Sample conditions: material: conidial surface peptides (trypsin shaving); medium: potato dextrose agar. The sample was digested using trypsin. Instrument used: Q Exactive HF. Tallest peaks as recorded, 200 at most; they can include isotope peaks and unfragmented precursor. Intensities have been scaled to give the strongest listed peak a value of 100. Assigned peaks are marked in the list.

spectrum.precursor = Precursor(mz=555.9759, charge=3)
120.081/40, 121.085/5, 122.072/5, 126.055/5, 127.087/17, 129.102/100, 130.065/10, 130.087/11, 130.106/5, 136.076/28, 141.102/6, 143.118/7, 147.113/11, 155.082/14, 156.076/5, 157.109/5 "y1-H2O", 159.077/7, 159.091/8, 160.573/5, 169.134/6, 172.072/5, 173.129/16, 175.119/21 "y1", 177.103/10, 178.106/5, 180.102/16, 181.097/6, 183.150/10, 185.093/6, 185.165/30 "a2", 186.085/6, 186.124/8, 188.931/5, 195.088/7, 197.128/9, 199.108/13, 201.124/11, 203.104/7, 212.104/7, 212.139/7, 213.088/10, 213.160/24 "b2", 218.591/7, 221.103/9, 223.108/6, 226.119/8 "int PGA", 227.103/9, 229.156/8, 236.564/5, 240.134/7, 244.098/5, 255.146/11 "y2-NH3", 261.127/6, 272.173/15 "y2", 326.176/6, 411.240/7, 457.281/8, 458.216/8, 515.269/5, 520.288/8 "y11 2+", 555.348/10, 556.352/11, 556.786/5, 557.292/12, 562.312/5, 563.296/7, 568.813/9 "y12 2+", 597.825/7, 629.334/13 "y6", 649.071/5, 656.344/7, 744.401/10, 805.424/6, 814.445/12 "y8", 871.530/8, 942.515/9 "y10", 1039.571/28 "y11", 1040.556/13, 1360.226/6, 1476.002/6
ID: IVLM[Oxidation]GPPGAGKGTQAPR
P(correct): 99%
Elemental formula: C72H124N22O21S
Theoretical neutral mass: 1664.9032 Da
Error: +1.6 ppm
Share of listed intensity explained: 22%
Cleavages seen: 8 of 16
Measured neutral mass: 1664.906 Da
Order not shown by the fragments: I1-V2, L3-G5, G8-A9, G10-K11, G12-A15